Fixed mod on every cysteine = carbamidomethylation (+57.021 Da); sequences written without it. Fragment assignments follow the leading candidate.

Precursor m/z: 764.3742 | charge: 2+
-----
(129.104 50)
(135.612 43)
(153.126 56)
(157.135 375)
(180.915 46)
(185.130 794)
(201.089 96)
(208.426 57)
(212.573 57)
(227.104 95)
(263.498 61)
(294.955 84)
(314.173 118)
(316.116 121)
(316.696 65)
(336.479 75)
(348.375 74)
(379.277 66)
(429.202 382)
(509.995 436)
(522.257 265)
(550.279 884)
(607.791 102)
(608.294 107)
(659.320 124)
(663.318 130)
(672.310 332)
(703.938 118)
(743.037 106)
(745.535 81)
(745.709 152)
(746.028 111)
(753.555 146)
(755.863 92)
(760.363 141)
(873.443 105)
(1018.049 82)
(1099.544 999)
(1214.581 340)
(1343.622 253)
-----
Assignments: 522.26 y5+ | 659.32 y6+ | 760.36 y7+ | 873.44 y8+ | 1099.54 y10+ | 550.28 y10++ | 1214.58 y11+ | 607.79 y11++ | 1343.62 y12+ | 672.31 y12++ | 185.13 b2+ | 314.17 b3+ | 429.20 b4+ | 129.10 y1-H2O+ | 663.32 y12-H2O++ | 157.14 a2+ | 755.86 precursor-NH3++ | 201.09 internal-AE | 227.10 internal-PE | 316.12 internal-AED | 608.29 y11++ isotope
Suggested sequence: IAEDPELTHSSSNK, firm, 99%
Elemental formula: C63H102N18O26
Calculated mass: 1526.7213 Da
Share of listed intensity explained: 76%
Backbone bonds with an ion: 7 of 13
Species: Homo sapiens
Neutral mass: 1526.734 Da
Residues whose order the peaks leave open: I1-A2, P5-E6, S10-K14

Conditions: Species: Homo sapiens. Which fragmentation method? HCD.